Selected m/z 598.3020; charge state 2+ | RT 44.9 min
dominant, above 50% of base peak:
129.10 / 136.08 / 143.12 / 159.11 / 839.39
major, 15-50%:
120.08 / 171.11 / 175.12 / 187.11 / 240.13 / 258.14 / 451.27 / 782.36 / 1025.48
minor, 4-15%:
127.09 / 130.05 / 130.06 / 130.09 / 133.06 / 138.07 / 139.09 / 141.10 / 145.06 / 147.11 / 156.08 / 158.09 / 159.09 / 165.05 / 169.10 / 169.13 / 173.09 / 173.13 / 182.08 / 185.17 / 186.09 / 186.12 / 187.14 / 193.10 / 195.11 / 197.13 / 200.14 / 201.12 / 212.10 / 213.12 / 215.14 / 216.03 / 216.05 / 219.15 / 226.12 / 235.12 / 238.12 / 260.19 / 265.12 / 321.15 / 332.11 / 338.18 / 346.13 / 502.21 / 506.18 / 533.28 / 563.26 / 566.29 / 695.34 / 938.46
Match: GISVGSEDLYR, near certain, 99%
Modified residues: none | Monoisotopic mass: 1194.5881 Da | Precursor error: +1.2 ppm | Share of listed intensity explained: 62% | Cleavages seen: 9 of 10 | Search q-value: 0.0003 | Cleavage: one end was not made by the enzyme | Order not fixed by the main ion series: G1-I2
Identified fragments: 143.12 a(2), 839.39 y(7), 136.08 Imm-Y, 159.11 internal SV-CO, 240.13 b(3)-H2O, 451.27 y(3), 175.12 y(1), 1025.48 y(9), 171.11 b(2), 187.11 internal SV, 258.14 b(3), 782.36 y(6), 201.12 internal IS, 169.10 internal SV-H2O, 173.13 internal IS-CO, 566.29 y(4), 695.34 y(5), 938.46 y(8), 158.09 y(1)-NH3, 321.15 y(2)-NH3, 338.18 y(2), 145.06 internal GS, 332.11 internal SED

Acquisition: The sample: material: conidial surface peptides (trypsin shaving); medium: potato dextrose agar. The digest was prepared with trypsin. Acquisition was done on Q Exactive HF.